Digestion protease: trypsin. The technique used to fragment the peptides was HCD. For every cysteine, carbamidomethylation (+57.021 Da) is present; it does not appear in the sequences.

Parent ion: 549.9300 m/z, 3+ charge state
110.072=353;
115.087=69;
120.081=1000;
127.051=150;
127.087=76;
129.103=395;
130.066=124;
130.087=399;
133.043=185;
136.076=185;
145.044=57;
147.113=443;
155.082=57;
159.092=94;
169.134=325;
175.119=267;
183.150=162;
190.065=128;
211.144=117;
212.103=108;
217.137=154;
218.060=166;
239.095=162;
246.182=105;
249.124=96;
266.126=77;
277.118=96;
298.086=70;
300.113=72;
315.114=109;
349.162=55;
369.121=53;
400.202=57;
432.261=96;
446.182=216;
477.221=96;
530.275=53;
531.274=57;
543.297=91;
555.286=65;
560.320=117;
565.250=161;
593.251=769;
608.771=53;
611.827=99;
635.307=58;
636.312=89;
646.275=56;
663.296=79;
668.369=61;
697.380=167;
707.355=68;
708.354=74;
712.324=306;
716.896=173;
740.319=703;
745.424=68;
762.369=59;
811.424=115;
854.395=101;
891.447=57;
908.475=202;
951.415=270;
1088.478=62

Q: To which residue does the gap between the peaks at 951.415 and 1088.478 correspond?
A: The gap comes to 137.063. The residue that fits is histidine (H), residue mass 137.059.

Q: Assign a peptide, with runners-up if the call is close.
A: CREFFPNHQWVK 90%

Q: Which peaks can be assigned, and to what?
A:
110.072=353 immonium H;
115.087=69 ?;
120.081=1000 immonium F;
127.051=150 ?;
127.087=76 ?;
129.103=395 y1-H2O;
130.066=124 ?;
130.087=399 y1-NH3;
133.043=185 a1;
136.076=185 ?;
145.044=57 ?;
147.113=443 y1;
155.082=57 ?;
159.092=94 immonium W;
169.134=325 ?;
175.119=267 ?;
183.150=162 ?;
190.065=128 ?;
211.144=117 ?;
212.103=108 int PN;
217.137=154 ?;
218.060=166 ?;
239.095=162 ?;
246.182=105 y2;
249.124=96 int EF-CO;
266.126=77 int HQ;
277.118=96 int EF;
298.086=70 ?;
300.113=72 b2-NH3;
315.114=109 ?;
349.162=55 int PNH;
369.121=53 ?;
400.202=57 ?;
432.261=96 y3;
446.182=216 b3;
477.221=96 int PNHQ;
530.275=53 ?;
531.274=57 ?;
543.297=91 y4-NH3;
555.286=65 ?;
560.320=117 y4;
565.250=161 ?;
593.251=769 b4;
608.771=53 b9^2+;
611.827=99 ?;
635.307=58 ?;
636.312=89 ?;
646.275=56 ?;
663.296=79 int PNHQW;
668.369=61 ?;
697.380=167 y5;
707.355=68 ?;
708.354=74 ?;
712.324=306 a5;
716.896=173 ?;
740.319=703 b5;
745.424=68 ?;
762.369=59 int PNHQWV;
811.424=115 y6;
854.395=101 ?;
891.447=57 y7-NH3;
908.475=202 y7;
951.415=270 b7;
1088.478=62 b8